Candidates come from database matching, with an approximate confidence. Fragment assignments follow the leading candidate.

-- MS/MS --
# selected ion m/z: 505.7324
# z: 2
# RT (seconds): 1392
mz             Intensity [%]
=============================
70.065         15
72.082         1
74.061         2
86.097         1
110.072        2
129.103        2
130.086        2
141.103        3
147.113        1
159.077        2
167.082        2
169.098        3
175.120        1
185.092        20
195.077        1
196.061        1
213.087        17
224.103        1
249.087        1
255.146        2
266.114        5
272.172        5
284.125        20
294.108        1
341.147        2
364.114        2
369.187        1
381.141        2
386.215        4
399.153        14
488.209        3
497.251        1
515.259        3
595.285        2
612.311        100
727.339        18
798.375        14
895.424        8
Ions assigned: y1 +R = 175.120; y2 +P = 272.172; y3 +N = 386.215; y4 +E = 515.259; y5 +P = 612.311; y6 +D = 727.339; y7 +A = 798.375; y8 +P = 895.424; b2 +DP = 213.087; b3 +A = 284.125; b4 +D = 399.153; y2-NH3 = 255.146; y3-NH3 = 369.187; y4-H2O = 497.251; y5-NH3 = 595.285; b2-H2O = 195.077; b3-H2O = 266.114; b4-H2O = 381.141; a2 = 185.092; int PA-CO = 141.103; int PA = 169.098; int PEN = 341.147; immonium P = 70.065
Candidate: DPADPENPR
Confidence in the match: 0.99
PTMs: none; Chemical formula: C41H63N13O17; Precursor mass error: +3.7 ppm; Matched intensity: 92%; Bond coverage: 8 of 8; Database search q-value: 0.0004; Protein: Proton-coupled zinc antiporter SLC30A1 (SLC30A1, Q9Y6M5); Protein's organism: Homo sapiens; Measured neutral mass: 1009.450 Da

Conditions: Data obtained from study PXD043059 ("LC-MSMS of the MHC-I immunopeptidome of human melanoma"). Species of origin: Homo sapiens. The sample: extract: MHC class I immunoprecipitated peptides. The peptides went into the measurement without being digested by a protease. Mass spectrometer: orbitrap.